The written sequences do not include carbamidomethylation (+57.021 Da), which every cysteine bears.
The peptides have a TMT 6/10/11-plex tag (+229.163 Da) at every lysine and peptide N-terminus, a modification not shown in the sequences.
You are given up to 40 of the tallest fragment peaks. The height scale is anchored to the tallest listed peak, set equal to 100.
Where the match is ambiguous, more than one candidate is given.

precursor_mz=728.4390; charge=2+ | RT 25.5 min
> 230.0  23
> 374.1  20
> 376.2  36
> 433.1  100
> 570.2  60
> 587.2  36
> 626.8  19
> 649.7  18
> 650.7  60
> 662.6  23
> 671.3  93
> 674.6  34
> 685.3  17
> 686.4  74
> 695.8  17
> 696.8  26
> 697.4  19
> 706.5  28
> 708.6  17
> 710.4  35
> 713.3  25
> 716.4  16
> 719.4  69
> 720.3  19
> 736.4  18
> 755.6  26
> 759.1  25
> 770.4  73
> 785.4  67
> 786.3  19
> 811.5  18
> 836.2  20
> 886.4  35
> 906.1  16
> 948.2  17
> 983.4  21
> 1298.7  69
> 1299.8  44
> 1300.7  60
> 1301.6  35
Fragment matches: 374.1 (b2) | 376.2 (y1) | 433.1 (y2) | 570.2 (y3) | 587.2 (b4) | 671.3 (y4) | 686.4 (b5) | 719.4 (prec-H2O++) | 770.4 (y5) | 785.4 (b6) | 786.3 (b6 iso1) | 886.4 (b7) | 983.4 (y7)
Peptide call: GSVNVVTHGK (confidence 99%)
Modified residues: only the fixed ones
Calculated mass: 1454.8611 Da
Mass error: +1.6 ppm
Matched intensity: 49%
Cleavages seen: 8 of 9
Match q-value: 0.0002
Protein match: Rap guanine nucleotide exchange factor 3 (RAPGEF3, O95398)
Measured neutral mass: 1454.863 Da
Order not shown by the fragments: G1-S2

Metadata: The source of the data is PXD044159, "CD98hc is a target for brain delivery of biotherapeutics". Sample from Homo sapiens. Brain capillaries lysed in DDM buffer, sonicated, reduced/alkylated, TCA-precipitated, LysC/trypsin digested, TMT 10-plex labelled, pooled, high-pH reversed-phase fractionated into 8 fractions; LC-MS2/MS3 on Orbitrap Fusion. Protease for the digest: trypsin. Recorded with CID fragmentation (instrument: Orbitrap Fusion). Fragment m/z values are accurate only to about 0.5.